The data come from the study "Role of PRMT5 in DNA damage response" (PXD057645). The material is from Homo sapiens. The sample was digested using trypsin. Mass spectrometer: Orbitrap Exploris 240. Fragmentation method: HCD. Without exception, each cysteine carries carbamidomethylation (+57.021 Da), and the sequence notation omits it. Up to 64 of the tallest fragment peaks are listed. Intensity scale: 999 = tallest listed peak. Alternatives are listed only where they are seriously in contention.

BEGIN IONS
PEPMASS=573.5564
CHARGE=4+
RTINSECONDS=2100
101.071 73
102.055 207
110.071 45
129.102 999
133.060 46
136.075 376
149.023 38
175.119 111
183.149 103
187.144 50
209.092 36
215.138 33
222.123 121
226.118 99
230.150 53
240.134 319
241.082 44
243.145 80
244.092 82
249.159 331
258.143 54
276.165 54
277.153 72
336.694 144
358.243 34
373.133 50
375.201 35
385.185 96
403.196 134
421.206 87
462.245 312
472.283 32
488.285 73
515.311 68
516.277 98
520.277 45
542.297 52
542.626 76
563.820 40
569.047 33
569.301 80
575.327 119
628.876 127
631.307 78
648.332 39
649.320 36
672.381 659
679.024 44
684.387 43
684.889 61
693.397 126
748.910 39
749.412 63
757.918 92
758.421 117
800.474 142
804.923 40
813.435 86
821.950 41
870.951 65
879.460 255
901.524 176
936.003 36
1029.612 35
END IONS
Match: EKYIDQEELNKTKPIWTR - confident, 99%
Modifications: none
Chemical formula: C103H163N27O32
Precursor mass error: +0.3 ppm
Matched intensity: 72%
Bonds covered: 15 of 17
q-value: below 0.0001
Stretches of unproven order: E1-K2, L9-N10
Explained peaks:
175.119 y1
276.165 y2
462.245 y3
575.327 y4
672.381 y5
336.694 y5^2+
800.474 y6
901.524 y7
1029.612 y8
515.311 y8^2+
628.876 y10^2+
693.397 y11^2+
757.918 y12^2+
821.950 y13^2+
879.460 y14^2+
936.003 y15^2+
258.143 b2
421.206 b3
649.320 b5
563.820 y9-NH3^2+
684.387 y11-H2O^2+
684.889 y11-NH3^2+
748.910 y12-H2O^2+
749.412 y12-NH3^2+
813.435 y13-NH3^2+
870.951 y14-NH3^2+
240.134 b2-H2O
403.196 b3-H2O
516.277 b4-H2O
631.307 b5-H2O
102.055 a1
230.150 a2
569.047 prec-H2O^4+
569.301 prec-NH3^4+
243.145 int NK
244.092 int DQ
249.159 int YI-CO
277.153 int YI
358.243 int KTK
373.133 int DQE
472.283 int NKTK
520.277 int KYID
101.071 immonium Q
136.075 immonium Y
758.421 y12^2+ M+1